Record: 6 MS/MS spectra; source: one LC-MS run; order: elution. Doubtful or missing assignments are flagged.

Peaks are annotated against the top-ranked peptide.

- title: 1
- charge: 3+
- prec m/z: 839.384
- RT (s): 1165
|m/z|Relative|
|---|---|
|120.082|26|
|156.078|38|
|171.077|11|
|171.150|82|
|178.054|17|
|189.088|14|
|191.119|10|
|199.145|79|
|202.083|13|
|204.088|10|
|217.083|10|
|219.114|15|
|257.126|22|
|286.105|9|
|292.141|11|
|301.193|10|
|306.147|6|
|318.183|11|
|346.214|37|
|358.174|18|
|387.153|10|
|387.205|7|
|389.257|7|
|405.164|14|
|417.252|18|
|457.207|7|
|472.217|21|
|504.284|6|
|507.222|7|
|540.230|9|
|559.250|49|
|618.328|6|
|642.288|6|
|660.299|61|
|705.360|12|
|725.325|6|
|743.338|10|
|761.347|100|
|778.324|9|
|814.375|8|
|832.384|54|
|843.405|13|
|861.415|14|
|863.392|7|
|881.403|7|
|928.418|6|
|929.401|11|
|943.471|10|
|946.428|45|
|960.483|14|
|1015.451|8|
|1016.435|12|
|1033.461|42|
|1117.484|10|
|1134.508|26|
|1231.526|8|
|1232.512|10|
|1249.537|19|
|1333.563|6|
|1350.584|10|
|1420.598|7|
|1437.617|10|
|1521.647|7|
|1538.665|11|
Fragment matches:
156.08 y1
257.13 y2
358.17 y3
472.22 y4
559.25 y5
660.30 y6
761.35 y7
832.38 y8
946.43 y9
1033.46 y10
1134.51 y11
1249.54 y12
1350.58 y13
1437.62 y14
1538.67 y15
199.15 b2
346.21 b3
417.25 b4
504.28 b5
618.33 b6
705.36 b7
642.29 y6-18
743.34 y7-18
814.38 y8-18
928.42 y9-18
929.40 y9-17
1015.45 y10-18
1016.44 y10-17
1117.48 y11-17
1231.53 y12-18
1232.51 y12-17
1333.56 y13-17
1420.60 y14-17
1521.65 y15-17
861.42 b9-18
960.48 b10-18
171.15 a2
389.26 a4
171.08 int TS-18
189.09 int TS
191.12 int FA-28
202.08 int SN
217.08 int TD
219.11 int FA
306.15 int FAS
318.18 int VFA
405.16 int TSTD
120.08 Imm-F
Leading candidate: VVFASNSSSVTSTDTSNATTSNTTH, probability 99%

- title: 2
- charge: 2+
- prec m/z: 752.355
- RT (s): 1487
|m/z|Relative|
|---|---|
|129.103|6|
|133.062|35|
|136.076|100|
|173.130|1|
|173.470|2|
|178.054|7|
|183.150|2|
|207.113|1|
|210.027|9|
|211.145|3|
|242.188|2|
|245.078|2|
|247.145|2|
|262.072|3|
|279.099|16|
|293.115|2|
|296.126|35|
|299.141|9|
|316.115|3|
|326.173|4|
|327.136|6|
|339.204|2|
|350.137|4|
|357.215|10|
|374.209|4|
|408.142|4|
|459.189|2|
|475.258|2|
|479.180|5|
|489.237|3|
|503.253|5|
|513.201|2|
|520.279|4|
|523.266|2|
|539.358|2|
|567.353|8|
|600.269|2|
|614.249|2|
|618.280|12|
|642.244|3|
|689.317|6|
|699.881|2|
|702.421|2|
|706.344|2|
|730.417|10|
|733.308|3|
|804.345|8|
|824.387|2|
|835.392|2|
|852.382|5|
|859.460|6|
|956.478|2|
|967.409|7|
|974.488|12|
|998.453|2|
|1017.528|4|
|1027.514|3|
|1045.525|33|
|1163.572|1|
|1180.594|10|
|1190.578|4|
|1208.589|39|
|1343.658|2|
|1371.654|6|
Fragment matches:
133.06 y1
296.13 y2
459.19 y3
242.19 b2
357.22 b3
567.35 b5
730.42 b6
859.46 b7
974.49 b8
1045.53 b9
523.27 b9^2
1208.59 b10
1371.65 b11
279.10 y2-17
513.20 y4-17
339.20 b3-18
956.48 b8-18
1027.51 b9-18
1190.58 b10-18
539.36 a5
702.42 a6
1017.53 a9
1180.59 a10
1343.66 a11
183.15 int PL-28
211.15 int PL
245.08 int ED
293.12 int YE
299.14 int YY-28
316.12 int EDA
326.17 int IDP
327.14 int YY
350.14 int DAY
374.21 int PLY
408.14 int YED
479.18 int YEDA
489.24 int DPLY
503.25 int PLYE
618.28 int PLYED
689.32 int PLYEDA
136.08 Imm-Y
Leading candidate: KIDPLYEDAYYN, probability 99%

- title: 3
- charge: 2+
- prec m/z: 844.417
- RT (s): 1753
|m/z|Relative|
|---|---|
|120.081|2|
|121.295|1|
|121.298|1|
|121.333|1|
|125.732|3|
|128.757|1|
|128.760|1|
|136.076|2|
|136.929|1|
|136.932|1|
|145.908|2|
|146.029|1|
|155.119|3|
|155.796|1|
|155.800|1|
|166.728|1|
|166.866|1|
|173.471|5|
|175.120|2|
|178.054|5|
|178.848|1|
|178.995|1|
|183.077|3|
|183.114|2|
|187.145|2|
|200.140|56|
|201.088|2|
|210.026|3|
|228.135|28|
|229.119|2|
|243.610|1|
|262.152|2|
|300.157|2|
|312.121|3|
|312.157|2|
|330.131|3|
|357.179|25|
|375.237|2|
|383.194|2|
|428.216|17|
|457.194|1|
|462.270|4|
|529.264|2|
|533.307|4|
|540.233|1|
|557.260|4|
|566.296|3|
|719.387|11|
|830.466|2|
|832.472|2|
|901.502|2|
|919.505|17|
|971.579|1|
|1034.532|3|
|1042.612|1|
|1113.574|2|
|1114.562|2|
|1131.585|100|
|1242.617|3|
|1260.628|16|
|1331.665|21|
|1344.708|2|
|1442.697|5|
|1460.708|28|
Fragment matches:
175.12 y1
262.15 y2
375.24 y3
462.27 y4
533.31 y5
719.39 y6
832.47 y7
919.51 y8
1034.53 y9
1131.59 y10
566.30 y10^2
1260.63 y11
1331.67 y12
1460.71 y13
228.14 b2
357.18 b3
428.22 b4
557.26 b5
901.50 y8-18
1113.57 y10-18
1114.56 y10-17
1242.62 y11-18
1442.70 y13-18
200.14 a2
529.26 a5
183.08 int EA-18
201.09 int EA
229.12 int VE
300.16 int VEA
312.12 int EAE-18
330.13 int EAE
Leading candidate: (cam)-AVEAEPDSIWASLSR, probability 65%

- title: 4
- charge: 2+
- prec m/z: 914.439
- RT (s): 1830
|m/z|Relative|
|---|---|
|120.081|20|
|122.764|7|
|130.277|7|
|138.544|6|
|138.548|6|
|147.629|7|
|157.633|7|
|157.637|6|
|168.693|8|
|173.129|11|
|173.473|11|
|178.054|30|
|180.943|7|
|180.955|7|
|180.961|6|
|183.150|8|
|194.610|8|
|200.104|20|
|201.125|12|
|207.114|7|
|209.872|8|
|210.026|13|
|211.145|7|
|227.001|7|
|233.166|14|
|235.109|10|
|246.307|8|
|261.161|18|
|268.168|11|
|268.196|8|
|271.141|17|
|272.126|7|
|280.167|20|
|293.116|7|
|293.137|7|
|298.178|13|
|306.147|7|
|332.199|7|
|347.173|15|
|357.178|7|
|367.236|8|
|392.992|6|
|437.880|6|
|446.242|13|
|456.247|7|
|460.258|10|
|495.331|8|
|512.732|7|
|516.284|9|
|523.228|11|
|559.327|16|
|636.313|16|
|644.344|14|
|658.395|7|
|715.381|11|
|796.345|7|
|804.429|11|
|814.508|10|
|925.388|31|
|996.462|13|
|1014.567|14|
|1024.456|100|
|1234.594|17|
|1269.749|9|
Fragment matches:
804.43 y8
523.23 b5
636.31 b6
796.35 b7
925.39 b8
1024.46 b9
512.73 b9^2
1234.59 b11
271.14 y3-18
272.13 y3-17
996.46 a9
280.17 int PIS-18
298.18 int PIS
306.15 int SFA
347.17 int FAQ
516.28 int PISFA
644.34 int PISFAQ
120.08 Imm-F
Leading candidate: HGNDVLC(cam)EVPISFAQAA, probability 90%

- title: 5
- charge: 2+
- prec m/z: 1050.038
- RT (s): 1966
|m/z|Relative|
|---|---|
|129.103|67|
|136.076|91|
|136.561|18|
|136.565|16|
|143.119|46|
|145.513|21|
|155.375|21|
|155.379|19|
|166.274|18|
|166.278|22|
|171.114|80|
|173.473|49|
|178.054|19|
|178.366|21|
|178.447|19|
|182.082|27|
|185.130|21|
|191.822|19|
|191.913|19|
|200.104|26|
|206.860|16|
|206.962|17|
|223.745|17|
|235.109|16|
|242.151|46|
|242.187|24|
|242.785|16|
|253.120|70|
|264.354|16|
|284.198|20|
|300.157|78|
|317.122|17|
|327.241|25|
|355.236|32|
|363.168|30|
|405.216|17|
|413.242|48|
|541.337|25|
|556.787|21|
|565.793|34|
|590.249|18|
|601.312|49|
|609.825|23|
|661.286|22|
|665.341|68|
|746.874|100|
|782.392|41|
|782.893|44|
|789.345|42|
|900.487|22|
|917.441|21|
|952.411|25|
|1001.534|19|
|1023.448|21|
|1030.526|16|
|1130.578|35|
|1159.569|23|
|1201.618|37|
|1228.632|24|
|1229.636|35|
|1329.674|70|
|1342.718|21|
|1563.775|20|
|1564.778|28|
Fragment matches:
182.08 y1
253.12 y2
171.11 b2
300.16 b3
413.24 b4
541.34 b5
900.49 b8
1001.53 b9
1130.58 b10
565.79 b10^2
1201.62 b11
601.31 b11^2
1329.67 b12
665.34 b12^2
746.87 b13^2
1563.78 b14
782.39 b14^2
235.11 y2-18
405.22 y4-18
556.79 b10-18^2
143.12 a2
185.13 int AL
200.10 int AQ
242.15 int ALG
242.19 int LK
284.20 int LGI
355.24 int ALGI
363.17 int AQY
590.25 int PDFTE
661.29 int PDFTEA
136.08 Imm-Y
782.89 b14^2+i
1564.78 b14+i
Leading candidate: AVELKPDFTEAQYALGIAY, probability 99%

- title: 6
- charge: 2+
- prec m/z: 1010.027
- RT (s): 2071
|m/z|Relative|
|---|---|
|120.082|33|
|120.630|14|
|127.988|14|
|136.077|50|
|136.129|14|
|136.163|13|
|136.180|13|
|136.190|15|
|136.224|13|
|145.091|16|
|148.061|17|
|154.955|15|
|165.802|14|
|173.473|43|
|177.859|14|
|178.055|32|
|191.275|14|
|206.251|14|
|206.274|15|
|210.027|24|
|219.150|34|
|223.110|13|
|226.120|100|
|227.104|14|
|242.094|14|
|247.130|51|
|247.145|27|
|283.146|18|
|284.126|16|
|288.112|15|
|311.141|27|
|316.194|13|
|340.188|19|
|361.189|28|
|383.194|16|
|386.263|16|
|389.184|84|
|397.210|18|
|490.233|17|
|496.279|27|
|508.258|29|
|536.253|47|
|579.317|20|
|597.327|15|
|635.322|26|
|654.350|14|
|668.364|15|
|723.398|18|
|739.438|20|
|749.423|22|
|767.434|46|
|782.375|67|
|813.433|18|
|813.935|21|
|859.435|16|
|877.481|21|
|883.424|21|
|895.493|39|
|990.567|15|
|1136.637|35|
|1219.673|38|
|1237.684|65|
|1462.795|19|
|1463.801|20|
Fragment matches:
148.06 y1
247.13 y2
782.38 y6
883.42 y7
383.19 b4
496.28 b5
597.33 b6
654.35 b7
767.43 b8
895.49 b10
1136.64 b12
1237.68 b13
1462.80 b15
579.32 b6-18
749.42 b8-18
877.48 b10-18
990.57 b11-18
1219.67 b13-18
739.44 a8
284.13 int GPE
340.19 int PEL
389.18 int PQY
397.21 int GPEL
490.23 int TPQY
536.25 int PQYF
635.32 int PQYFV
120.08 Imm-F
136.08 Imm-Y
1463.80 b15+i
Leading candidate: VGPELTGIGAIQTPQYFVE, probability 99%

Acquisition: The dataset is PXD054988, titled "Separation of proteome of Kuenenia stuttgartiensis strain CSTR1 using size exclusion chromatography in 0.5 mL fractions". Organism: Candidatus Kuenenia stuttgartensis. French press lysis, SEC (Superdex 200, 100 mM ammonium bicarbonate), GAPDH internal standard, DTT/IAA, trypsin digestion, C18 desalting, nano-LC-MS/MS on Orbitrap Fusion, 60 min gradient. Conditions of this sample: run type: fraction series; strain: CSTR1; material: cell extract; extract: size exclusion fraction F3 (0.5 mL); fraction: F3. The peptides result from digestion with trypsin. Spectra from Orbitrap Fusion, fragmentation method HCD.